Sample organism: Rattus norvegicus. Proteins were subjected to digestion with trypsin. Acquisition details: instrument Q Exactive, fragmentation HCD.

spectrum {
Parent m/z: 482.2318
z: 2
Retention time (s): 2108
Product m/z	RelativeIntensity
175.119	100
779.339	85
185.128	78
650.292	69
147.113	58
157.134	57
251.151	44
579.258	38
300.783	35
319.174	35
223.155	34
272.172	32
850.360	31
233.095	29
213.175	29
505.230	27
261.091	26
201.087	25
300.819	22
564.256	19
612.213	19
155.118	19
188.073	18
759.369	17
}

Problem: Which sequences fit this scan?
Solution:
#1 LAEAMESGR: high

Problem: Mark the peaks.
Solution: y1 at 175.119, y7 at 779.339, b2 at 185.128, y6 at 650.292, a2 at 157.134, y5 at 579.258, y3 at 319.174, y8 at 850.360, int ME-CO at 233.095, int ME at 261.091, int AE at 201.087